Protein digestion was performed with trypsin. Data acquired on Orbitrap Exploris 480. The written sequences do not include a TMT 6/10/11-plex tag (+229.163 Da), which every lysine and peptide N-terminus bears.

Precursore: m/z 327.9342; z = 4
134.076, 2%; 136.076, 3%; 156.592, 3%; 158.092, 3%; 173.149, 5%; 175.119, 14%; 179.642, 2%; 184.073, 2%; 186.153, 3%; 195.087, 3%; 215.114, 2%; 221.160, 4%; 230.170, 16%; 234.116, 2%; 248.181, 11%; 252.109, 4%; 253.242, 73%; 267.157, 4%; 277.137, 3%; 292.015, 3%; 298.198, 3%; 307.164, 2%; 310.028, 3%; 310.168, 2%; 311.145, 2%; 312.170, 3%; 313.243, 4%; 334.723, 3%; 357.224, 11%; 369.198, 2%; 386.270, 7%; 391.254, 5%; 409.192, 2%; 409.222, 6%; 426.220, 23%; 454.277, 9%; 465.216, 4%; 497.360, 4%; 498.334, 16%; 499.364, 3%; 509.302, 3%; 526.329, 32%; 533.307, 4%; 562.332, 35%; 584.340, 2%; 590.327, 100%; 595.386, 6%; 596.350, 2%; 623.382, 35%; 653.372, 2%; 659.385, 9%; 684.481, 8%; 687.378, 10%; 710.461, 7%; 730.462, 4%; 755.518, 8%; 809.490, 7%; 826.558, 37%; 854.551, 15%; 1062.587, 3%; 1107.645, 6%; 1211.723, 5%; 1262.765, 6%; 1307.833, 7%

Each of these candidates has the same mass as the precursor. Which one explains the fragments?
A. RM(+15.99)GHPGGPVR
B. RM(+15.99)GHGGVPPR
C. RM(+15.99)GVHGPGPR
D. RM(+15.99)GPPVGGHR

Answer: D
Matched b and y ions stand at 5 for A, 5 for B, 5 for C and 9 for D.

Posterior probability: 0.99
Fragment annotation:
b3 590.33
b4-CH4SO 623.38
a3 562.33
b3-CH4SO 526.33
y4 426.22
tag ion 230.17
y1 175.12
b4 687.38
a4 659.39
b1 386.27
b2^2 267.16
b2 533.31
GGH internal 252.11
y1-NH3 158.09
y2^2 156.59
y3 369.20
y4-NH3 409.19